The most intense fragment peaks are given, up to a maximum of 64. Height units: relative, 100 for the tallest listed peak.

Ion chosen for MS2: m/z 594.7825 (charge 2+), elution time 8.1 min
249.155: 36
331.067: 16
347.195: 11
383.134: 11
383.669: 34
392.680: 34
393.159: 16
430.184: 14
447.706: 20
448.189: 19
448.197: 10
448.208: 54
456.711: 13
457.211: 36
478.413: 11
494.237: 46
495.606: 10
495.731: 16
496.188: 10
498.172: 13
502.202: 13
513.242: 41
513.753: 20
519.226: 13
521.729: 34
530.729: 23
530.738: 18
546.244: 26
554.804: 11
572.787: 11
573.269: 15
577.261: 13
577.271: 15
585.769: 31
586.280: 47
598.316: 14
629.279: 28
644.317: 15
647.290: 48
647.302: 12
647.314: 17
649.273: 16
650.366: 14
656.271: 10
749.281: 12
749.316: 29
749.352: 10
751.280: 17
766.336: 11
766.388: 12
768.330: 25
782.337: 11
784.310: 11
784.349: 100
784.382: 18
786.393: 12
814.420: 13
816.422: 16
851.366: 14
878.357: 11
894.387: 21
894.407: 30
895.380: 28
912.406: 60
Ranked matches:
#1 YIQHTY[Phospho]RK	high
PTMs: phosphorylation on Y6
Calculated monoisotopic mass: 1187.5489 Da
Matched intensity: 34%
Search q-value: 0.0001
Organism: Homo sapiens
Observed mass: 1187.550 Da
Order not fixed by the main ion series: Y1-I2, Y6-R7
Matched peaks: 784.35: y(5) | 912.41: y(6) | 647.29: y(4) | 521.73: b(7)++ | 392.68: y(5)++ | 383.67: y(5)-H2O++ | 894.41: y(6)-H2O | 629.28: y(4)-H2O | 895.38: y(6)-NH3 | 546.24: y(3) | 447.71: y(6)-H2O++ | 456.71: y(6)++ | 766.34: y(5)-H2O | 448.20: y(6)-NH3++

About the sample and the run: The sample was obtained from Homo sapiens. Proteolysis: trypsin.